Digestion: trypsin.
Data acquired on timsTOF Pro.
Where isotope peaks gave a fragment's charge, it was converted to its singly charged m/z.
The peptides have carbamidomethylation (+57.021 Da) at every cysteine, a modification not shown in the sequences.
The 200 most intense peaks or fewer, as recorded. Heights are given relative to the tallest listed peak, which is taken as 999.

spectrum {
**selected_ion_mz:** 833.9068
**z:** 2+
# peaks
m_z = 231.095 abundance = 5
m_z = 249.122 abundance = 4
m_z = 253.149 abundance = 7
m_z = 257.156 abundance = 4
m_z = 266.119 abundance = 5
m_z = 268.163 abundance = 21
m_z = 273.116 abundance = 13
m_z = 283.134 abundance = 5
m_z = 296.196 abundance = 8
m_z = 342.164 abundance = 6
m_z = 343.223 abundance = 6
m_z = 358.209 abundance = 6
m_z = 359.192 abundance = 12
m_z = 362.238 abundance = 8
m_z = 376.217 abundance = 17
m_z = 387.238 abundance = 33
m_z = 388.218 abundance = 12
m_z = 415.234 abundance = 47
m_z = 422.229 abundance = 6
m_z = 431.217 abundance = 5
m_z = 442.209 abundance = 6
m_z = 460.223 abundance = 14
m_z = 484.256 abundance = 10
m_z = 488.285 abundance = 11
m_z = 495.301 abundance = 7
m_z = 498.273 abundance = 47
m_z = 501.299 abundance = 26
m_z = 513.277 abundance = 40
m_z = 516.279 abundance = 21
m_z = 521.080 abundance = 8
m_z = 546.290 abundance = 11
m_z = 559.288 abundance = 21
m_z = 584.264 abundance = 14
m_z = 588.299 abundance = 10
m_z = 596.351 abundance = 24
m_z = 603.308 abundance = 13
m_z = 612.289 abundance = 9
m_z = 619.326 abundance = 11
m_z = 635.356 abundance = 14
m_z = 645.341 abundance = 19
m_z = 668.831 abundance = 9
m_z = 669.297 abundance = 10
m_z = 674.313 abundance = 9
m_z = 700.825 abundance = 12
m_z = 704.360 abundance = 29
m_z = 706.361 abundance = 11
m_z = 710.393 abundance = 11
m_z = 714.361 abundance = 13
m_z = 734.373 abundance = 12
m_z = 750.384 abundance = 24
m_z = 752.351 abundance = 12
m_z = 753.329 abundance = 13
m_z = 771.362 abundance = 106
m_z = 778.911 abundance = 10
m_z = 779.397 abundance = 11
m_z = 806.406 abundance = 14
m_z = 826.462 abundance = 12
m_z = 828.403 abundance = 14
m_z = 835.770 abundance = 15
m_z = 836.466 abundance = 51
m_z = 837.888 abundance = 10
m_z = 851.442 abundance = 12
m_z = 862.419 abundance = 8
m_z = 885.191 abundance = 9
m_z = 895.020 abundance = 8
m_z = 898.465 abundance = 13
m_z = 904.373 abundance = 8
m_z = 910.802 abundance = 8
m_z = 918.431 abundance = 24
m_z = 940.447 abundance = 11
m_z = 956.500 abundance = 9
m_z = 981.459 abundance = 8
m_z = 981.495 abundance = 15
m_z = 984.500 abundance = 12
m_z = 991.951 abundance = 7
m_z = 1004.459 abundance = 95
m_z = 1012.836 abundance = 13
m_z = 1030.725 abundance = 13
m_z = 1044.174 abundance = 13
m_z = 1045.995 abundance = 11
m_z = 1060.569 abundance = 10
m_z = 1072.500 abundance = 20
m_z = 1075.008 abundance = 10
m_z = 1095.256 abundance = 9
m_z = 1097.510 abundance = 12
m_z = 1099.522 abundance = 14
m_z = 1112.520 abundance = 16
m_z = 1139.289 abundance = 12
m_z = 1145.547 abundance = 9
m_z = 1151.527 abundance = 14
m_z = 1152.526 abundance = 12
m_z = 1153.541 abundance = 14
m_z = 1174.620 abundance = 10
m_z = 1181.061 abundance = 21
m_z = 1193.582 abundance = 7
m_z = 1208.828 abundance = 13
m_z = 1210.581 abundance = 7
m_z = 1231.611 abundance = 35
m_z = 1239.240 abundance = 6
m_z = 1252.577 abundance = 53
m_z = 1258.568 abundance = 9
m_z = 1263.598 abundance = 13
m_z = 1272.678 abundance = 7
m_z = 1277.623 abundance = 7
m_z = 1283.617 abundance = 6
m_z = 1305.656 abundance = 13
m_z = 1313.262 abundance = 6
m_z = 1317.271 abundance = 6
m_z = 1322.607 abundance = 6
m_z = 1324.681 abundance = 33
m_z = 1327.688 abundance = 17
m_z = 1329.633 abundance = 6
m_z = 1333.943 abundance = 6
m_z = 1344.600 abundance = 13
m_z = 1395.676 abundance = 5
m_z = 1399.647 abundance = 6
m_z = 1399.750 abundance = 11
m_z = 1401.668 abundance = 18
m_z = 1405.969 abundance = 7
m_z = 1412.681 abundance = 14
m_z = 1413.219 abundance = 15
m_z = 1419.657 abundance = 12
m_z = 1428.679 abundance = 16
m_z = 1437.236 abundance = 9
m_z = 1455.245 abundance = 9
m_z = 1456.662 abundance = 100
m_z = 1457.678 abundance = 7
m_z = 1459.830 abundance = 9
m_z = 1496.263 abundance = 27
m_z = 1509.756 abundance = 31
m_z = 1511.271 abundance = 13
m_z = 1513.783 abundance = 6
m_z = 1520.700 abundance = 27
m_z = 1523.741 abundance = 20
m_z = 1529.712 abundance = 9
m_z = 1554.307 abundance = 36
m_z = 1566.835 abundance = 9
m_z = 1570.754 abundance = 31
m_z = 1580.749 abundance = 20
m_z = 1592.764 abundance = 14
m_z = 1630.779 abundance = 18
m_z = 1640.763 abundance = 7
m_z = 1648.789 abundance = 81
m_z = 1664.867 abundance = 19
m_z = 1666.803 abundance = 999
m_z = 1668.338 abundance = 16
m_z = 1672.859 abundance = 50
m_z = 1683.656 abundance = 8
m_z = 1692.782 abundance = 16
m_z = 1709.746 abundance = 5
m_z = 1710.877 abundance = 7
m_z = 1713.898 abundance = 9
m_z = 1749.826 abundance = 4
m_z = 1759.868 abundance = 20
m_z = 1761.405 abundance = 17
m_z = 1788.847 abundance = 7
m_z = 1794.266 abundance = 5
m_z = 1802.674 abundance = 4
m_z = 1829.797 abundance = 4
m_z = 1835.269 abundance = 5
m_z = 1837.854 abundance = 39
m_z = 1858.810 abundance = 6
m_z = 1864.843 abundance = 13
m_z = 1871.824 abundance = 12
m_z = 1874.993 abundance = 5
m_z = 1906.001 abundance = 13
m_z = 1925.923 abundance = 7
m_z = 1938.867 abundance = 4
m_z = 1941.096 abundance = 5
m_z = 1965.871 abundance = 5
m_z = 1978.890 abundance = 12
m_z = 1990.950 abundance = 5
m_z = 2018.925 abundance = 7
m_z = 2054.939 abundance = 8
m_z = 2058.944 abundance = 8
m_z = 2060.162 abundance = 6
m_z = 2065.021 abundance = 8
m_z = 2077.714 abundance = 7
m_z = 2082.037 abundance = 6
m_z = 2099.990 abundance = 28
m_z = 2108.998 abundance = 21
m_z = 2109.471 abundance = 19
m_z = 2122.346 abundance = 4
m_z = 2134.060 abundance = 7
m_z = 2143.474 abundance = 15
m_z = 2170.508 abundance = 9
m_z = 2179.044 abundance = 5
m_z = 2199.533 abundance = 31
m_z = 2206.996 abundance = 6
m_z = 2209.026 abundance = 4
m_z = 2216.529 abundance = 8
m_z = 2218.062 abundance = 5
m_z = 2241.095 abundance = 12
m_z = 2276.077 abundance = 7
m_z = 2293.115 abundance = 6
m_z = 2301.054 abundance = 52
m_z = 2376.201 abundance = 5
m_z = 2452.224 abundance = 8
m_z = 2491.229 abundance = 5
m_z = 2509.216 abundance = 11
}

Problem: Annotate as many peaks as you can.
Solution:
y3 +QTK: 376.217
y4 +H: 513.277
y8: 1004.459
y9 +F: 1151.527
y10 +T: 1252.577
y11 +F: 1399.647
y12 +G: 1456.662
b3 +PLG: 268.163
b4 +F: 415.234
b5 +T: 516.279
b7 +FS: 750.384
b12: 1419.657
b13 +T: 1520.700
y3-H2O: 358.209
y3-NH3: 359.192
y6-H2O: 752.351
y6-NH3: 753.329
b5-H2O: 498.273
b6-H2O: 645.341
a4: 387.238
a5: 488.285
precursor: 1666.803
y9 isotope: 1152.526

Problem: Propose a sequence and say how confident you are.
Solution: PLGFTFSFPCHQTK (99%)

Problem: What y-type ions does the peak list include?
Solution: y3, y4, y8, y9, y10, y11 and y12.

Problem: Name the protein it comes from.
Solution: Hexokinase-2 (Hk2, O08528), residues 149 to 162.